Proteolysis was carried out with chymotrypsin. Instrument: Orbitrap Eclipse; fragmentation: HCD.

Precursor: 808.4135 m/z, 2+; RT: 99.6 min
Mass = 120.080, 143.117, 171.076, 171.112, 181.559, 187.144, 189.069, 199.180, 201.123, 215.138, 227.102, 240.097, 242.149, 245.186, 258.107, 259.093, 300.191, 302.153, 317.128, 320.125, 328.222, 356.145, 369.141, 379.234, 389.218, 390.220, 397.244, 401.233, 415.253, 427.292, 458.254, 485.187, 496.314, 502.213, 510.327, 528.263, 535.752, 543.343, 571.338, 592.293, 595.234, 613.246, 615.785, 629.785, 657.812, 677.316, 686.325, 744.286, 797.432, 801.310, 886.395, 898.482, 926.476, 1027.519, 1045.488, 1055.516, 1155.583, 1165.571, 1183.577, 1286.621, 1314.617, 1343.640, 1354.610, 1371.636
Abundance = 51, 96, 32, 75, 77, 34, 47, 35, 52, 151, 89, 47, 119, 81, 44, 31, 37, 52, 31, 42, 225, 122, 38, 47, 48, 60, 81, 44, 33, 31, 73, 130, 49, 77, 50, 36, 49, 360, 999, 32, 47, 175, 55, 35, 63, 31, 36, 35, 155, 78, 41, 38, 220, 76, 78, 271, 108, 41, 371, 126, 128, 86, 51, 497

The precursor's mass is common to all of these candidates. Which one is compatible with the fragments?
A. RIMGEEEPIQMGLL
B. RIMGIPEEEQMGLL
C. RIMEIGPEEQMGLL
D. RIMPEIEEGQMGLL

Which one? B, RIMGIPEEEQMGLL. b and y ions that find a matching peak: 11 for A, 15 for B, 12 for C and 10 for D.

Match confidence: 99%
Annotated peaks: [(143.117, "int. GI-CO"), (171.112, "int. GI"), (189.069, "int. MG"), (227.102, "int. PE"), (240.097, "int. EQ-H2O"), (245.186, "y2"), (258.107, "int. EQ"), (259.093, "int. EE"), (302.153, "int. IMG"), (317.128, "int. QMG"), (356.145, "int. PEE"), (401.233, "b3"), (458.254, "b4"), (485.187, "int. PEEE"), (528.263, "b9++"), (543.343, "a5"), (571.338, "b5"), (592.293, "b10++"), (613.246, "int. PEEEQ"), (657.812, "b11++"), (677.316, "b12-H2O++"), (686.325, "b12++"), (744.286, "int. PEEEQM"), (797.432, "b7"), (898.482, "a8"), (926.476, "b8"), (1027.519, "a9"), (1045.488, "y9"), (1055.516, "b9"), (1155.583, "a10"), (1165.571, "b10-H2O"), (1183.577, "b10"), (1286.621, "a11"), (1314.617, "b11"), (1343.640, "a12"), (1354.610, "b12-NH3"), (1371.636, "b12")]